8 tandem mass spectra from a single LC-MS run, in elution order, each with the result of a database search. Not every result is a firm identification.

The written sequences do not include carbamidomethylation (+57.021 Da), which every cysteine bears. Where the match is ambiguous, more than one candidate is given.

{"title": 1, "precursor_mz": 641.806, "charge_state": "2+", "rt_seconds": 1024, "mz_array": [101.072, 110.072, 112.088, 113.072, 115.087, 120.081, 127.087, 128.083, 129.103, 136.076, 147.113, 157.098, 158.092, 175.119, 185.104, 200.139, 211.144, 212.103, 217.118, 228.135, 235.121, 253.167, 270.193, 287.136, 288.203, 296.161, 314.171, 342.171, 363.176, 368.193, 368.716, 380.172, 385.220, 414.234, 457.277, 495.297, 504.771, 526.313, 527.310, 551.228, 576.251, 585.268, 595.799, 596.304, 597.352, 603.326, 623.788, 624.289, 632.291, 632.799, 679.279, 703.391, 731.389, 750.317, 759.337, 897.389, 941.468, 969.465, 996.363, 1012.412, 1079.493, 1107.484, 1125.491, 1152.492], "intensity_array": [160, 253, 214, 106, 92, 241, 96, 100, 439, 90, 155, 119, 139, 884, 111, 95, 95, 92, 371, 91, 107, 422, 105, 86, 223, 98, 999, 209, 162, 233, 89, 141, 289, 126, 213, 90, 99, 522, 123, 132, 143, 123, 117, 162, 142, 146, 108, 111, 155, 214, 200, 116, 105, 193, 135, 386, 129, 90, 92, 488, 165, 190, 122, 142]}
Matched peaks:
175.119 → y1
1012.412 → y8
253.167 → b2-NH3
897.389 → y7
385.220 → b3
120.081 → immonium F
368.193 → b3-NH3
112.088 → immonium R-NH3
632.799 → prec-NH3++
679.279 → y5
750.317 → y6
1107.484 → b9
1079.493 → a9
101.072 → immonium Q
632.291 → prec-H2O++
603.326 → b5
576.251 → y9-NH3++
158.092 → y1-NH3
551.228 → y4
703.391 → a6
731.389 → b6
270.193 → b2
287.136 → y2-NH3
Plausible peptides:
  IRDFAQSCER as its M+1 isotope - 0.99

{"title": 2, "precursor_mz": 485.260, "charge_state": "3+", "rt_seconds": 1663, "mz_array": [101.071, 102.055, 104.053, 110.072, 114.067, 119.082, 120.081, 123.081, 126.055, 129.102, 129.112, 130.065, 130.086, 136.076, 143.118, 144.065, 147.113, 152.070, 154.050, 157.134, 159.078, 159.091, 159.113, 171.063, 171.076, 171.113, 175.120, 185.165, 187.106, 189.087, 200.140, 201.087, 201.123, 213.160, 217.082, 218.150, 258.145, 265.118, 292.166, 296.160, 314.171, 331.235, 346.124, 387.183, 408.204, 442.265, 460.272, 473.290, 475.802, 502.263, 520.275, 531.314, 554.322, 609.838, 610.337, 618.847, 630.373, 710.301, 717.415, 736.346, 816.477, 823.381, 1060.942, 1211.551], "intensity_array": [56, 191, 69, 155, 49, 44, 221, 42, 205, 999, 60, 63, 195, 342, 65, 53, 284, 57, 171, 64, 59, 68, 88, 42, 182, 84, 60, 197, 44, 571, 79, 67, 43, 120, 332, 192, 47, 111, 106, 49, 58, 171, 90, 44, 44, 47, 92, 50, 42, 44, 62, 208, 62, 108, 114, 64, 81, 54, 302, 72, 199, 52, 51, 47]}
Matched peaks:
129.102 → y1-H2O
189.087 → a2
136.076 → immonium Y
217.082 → b2
717.415 → y7
147.113 → y1
531.314 → y5
816.477 → y8
130.086 → y1-NH3
218.150 → y2
102.055 → immonium E
331.235 → y3
610.337 → y11-NH3++
609.838 → y11-H2O++
292.166 → internal YK
460.272 → y4
346.124 → b3
159.113 → internal VS-CO
171.113 → internal VA
630.373 → y6
200.140 → y2-H2O
736.346 → b6
201.087 → internal AE
143.118 → internal VA-CO
618.847 → y11++
554.322 → y10++
520.275 → internal EYKV
314.171 → internal AEL
823.381 → b7
296.160 → internal AEL-H2O
258.145 → internal SVA
442.265 → y4-H2O
187.106 → internal VS
201.123 → y2-NH3
Plausible peptides:
  SEEYKVSVAELAK as its M+1 isotope - 0.99

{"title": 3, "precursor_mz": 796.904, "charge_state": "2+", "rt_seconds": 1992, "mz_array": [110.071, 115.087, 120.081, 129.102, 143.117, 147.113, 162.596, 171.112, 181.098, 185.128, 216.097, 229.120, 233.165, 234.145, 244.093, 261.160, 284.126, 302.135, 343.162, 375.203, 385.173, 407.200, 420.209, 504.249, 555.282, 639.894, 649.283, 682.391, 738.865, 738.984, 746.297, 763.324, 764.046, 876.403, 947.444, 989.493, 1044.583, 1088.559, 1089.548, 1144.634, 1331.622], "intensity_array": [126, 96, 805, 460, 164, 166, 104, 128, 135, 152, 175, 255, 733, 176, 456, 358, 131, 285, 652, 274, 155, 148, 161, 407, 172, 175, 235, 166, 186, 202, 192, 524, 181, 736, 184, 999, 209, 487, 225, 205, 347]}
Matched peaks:
989.493 → y9
120.081 → immonium F
876.403 → y8
233.165 → a2
343.162 → internal NEV
763.324 → y7
1088.559 → y10
129.102 → y1-H2O
244.093 → internal NE
504.249 → b4
261.160 → b2
375.203 → b3
229.120 → internal EV
649.283 → y6
746.297 → y7-NH3
234.145 → y2
216.097 → internal NE-CO
147.113 → y1
420.209 → y4
Plausible peptides:
  FINEVILNNDGESK as its M+1 isotope - 0.99

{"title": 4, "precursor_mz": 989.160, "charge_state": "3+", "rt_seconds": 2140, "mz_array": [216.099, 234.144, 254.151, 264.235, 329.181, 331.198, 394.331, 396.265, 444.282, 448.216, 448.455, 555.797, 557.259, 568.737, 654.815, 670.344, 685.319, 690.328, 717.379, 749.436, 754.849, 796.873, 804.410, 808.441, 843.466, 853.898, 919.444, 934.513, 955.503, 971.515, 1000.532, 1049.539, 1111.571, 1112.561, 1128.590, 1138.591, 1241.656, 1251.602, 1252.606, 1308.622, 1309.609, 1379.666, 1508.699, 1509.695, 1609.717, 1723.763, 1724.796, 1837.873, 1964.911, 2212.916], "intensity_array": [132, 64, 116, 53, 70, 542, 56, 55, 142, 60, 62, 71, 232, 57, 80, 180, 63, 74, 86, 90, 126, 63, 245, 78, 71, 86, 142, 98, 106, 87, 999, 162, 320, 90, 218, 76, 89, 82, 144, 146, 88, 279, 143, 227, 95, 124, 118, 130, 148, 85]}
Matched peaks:
1000.532 → y10
331.198 → y3
1111.571 → y11-NH3
1379.666 → b15
804.410 → y8
557.259 → internal PVSASD
1509.695 → b16 M+1
1128.590 → y11
1049.539 → b11
1964.911 → b20
1308.622 → b14
1252.606 → b13 M+1
1508.699 → b16
444.282 → y4
216.099 → internal TN
754.849 → b16++
254.151 → b3-H2O
934.513 → b10
749.436 → b7
853.898 → b18-NH3++
717.379 → y7
1251.602 → b13
654.815 → b14++
690.328 → b15++
555.797 → y11-H2O++
329.181 → internal TNI
234.144 → y2
796.873 → b17-NH3++
Plausible peptides:
  ASILLNHGGADSDGAETNIQPVSASDIPSK as its M+1 isotope - 0.90
  ASILLNHGGADSDGAETN[Deamidated]IQPVSASDIPSK - 0.05

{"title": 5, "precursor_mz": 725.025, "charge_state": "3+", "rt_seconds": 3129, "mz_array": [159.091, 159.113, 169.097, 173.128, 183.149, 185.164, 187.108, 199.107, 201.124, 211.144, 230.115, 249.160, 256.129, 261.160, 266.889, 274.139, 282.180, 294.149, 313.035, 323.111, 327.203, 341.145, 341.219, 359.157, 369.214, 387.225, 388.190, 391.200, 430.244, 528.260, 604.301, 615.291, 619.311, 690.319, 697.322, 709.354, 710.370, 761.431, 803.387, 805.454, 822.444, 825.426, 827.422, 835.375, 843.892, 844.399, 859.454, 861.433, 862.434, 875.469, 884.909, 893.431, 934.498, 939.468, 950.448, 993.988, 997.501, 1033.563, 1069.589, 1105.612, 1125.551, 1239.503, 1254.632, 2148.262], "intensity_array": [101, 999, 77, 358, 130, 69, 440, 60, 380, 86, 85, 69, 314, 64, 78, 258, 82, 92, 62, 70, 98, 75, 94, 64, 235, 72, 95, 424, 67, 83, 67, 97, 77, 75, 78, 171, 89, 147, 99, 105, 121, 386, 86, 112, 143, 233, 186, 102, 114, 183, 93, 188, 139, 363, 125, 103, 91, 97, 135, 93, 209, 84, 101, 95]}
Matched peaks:
159.113 → a2
187.108 → b2
391.200 → y3
825.426 → y7
201.124 → internal SL
939.468 → y8
173.128 → internal SL-CO
256.129 → b3-H2O
274.139 → b3
369.214 → b4-H2O
844.399 → y14++ M+1
1125.551 → y9
893.431 → y15++
875.469 → y8-CH4SO
761.431 → y7-CH4SO
843.892 → y14++
183.149 → internal PL-CO
835.375 → y14-NH3++
159.091 → immonium W
327.203 → y3-CH4SO
615.291 → y5
884.909 → y15-NH3++
294.149 → y2
710.370 → y6-H2O
211.144 → internal PL
528.260 → y4
169.097 → b2-H2O
387.225 → b4
Plausible peptides:
  SVSLVGDFNQWNPLSHPM[Oxidation]K as its M+1 isotope - 0.98

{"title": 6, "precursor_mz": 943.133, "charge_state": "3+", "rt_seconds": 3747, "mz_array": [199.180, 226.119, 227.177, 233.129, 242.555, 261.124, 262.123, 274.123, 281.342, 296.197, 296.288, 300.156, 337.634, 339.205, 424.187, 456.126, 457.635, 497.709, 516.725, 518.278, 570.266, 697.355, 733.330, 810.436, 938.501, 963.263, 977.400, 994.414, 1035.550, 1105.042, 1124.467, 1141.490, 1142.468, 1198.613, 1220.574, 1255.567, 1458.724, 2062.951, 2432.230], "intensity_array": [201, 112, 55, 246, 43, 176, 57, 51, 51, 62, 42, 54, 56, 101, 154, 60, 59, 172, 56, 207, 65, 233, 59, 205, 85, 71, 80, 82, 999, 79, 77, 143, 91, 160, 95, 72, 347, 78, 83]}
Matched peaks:
1035.550 → y9
1458.724 → y12
233.129 → internal PY-CO
697.355 → y6
518.278 → y9++
810.436 → y7
199.180 → a2
261.124 → internal PY
1198.613 → y10
424.187 → internal PYY
226.119 → internal PQ
339.205 → internal PQI
1220.574 → b10
938.501 → y8
570.266 → internal PASQW
733.330 → internal PASQWY
227.177 → b2
Plausible peptides:
  LIPASQWYNM[Oxidation]FPYYPQISQSFTK as its M+2 isotope - 0.65
  LIPASQW[Oxidation]YNMFPYYPQISQSFTK as its M+2 isotope - 0.15
  LIP[Oxidation]ASQWYNMFPYYPQISQSFTK as its M+2 isotope - 0.05

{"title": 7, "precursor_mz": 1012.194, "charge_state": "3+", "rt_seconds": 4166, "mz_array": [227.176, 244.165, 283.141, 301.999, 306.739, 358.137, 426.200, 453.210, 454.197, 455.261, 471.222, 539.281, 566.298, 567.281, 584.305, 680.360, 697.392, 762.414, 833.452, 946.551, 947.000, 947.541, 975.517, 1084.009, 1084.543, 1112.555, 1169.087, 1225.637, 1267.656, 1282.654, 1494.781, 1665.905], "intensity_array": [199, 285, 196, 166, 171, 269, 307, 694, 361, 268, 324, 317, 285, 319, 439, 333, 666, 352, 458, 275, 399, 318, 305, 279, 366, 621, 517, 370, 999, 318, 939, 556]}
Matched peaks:
1267.656 → y11
1494.781 → y14
453.210 → b5-H2O
697.392 → b7
1112.555 → y22++
1169.087 → y23++
833.452 → y7
584.305 → b6
947.000 → y18++
1225.637 → y24++
1084.543 → b11
454.197 → b5-NH3
762.414 → y6
680.360 → b7-NH3
471.222 → b5
567.281 → b6-NH3
975.517 → y19++
244.165 → y2
566.298 → b6-H2O
946.551 → y8
358.137 → b4
227.176 → internal IL
Plausible peptides:
  EGGNILILGGCGPMGLGAVSYALAFENKPK as its M+1 isotope - 0.90

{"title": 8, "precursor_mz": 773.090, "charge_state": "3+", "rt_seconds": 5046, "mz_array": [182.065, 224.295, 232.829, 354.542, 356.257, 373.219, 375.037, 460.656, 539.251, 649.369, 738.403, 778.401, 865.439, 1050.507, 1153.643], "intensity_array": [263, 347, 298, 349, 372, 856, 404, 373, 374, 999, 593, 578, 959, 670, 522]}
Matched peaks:
649.369 → y5
865.439 → y7
373.219 → y3
1050.507 → y10
778.401 → y6
1153.643 → b11
Plausible peptides:
  GVLEDILKDLGLGGASEYIPTR as its M+1 isotope - 0.90

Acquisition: The study's record names Anaerostipes caccae and Pseudoramibacter alactolyticus. Proteomics of the chain-elongating bacteria Pseudoramibacter alactolyticus and Anaerostipes caccae grown on lactate with added acetate. For P. alactolyticus, the effect of leaving out acetate on the soluble proteome was also tested by comparing cultures grown on lactate with and without acetate. Sample conditions: material: cells; time: mid-exponential phase. Peptides were produced with trypsin as the protease. Instrument and fragmentation method: Q Exactive, HCD.